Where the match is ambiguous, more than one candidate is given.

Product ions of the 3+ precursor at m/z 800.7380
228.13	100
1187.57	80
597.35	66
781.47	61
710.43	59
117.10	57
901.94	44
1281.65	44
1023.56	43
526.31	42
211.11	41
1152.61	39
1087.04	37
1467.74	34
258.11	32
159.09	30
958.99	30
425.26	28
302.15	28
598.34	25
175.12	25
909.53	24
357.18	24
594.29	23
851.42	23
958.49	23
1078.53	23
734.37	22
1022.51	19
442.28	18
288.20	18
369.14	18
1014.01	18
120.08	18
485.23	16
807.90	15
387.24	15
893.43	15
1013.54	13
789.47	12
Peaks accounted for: 120.08: F immonium; 159.09: W immonium; 175.12: y(1); 211.11: b(2)-NH3; 228.13: b(2); 258.11: internal QE; 288.20: y(2); 357.18: b(3); 425.26: y(3); 485.23: b(4); 526.31: y(4); 597.35: y(5); 710.43: y(6); 734.37: y(12)++; 781.47: y(7); 807.90: y(13)++; 851.42: y(14)++; 893.43: y(15)-NH3++; 901.94: y(15)++; 909.53: y(8); 958.49: y(16)++; 958.99: y(16)++ M+1; 1014.01: y(17)-NH3++; 1022.51: y(17)++; 1023.56: y(9); 1078.53: y(18)-NH3++; 1087.04: y(18)++; 1152.61: y(10); 1281.65: y(11); 1467.74: y(12)
Matches:
1. VQEQLTSFWEENQALATHIR - high, 99%
Calculated monoisotopic mass: 2399.1870 Da
Explained intensity: 78%
Cleavages seen: 18 of 19
Protein match: Laminin subunit alpha-5 (Lama5, F1MAN8)
Residues: 2350-2369
Species: Rattus norvegicus
Stretches of unproven order: V1-Q2

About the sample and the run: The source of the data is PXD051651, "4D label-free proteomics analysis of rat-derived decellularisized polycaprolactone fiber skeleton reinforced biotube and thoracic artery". Organism of origin: Rattus norvegicus. Conditions of this sample: material: decellularized polycaprolactone fiber reinforced biotube. Protease used: trypsin. Instrument and fragmentation method: Orbitrap Fusion, HCD.